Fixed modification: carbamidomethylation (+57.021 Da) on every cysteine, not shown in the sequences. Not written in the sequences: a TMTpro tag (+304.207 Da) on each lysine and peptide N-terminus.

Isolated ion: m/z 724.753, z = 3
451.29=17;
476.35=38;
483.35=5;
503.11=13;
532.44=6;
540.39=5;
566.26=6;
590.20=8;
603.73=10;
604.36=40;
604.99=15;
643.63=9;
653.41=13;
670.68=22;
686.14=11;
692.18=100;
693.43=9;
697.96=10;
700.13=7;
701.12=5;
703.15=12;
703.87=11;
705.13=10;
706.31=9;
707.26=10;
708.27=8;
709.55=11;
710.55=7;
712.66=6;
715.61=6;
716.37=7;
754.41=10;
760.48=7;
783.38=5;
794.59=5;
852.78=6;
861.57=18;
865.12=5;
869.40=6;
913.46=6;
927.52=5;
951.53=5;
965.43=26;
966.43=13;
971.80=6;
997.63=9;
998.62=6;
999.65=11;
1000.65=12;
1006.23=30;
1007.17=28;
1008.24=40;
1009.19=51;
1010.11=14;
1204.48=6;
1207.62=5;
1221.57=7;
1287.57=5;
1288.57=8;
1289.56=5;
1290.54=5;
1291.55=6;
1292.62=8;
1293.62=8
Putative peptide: KVN[Deamidated]QQPNTSDK
Confidence in the match: 0.98
Modified residues: deamidation on N3
Formula: C75[13C]21H161N19[15N]6O30
Share of listed intensity explained: 27%
Backbone bonds with an ion: 7 of 10
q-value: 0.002
Organism: Homo sapiens
Peak identities:
ion	m/z
y1	451.29
b3 2+	476.35
y6 2+	483.35
b4 2+	540.39
y2	566.26
b5 2+	604.36
y3	653.41
a1 or y10-H2O 2+	709.55
y4	754.41
b8 2+	760.48
b10 2+	861.57
b3	951.53
y6	965.43
y6 isotope	966.43
b5	1207.62
y8	1221.57

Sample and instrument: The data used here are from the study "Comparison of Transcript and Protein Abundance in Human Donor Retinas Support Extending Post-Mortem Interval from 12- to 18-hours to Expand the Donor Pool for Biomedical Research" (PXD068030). The sample derives from Homo sapiens. Recorded for this sample: material: retina (macular punch inferior to fovea); mixed in multiplex: post-mortem interval 12 h and 18 h, 7 donors; fraction: high pH fraction 24% acetonitrile. The sample was digested using trypsin. The measurements used Orbitrap Eclipse as the mass spectrometer and CID for fragmentation. Fragment tolerance: 0.5 m/z.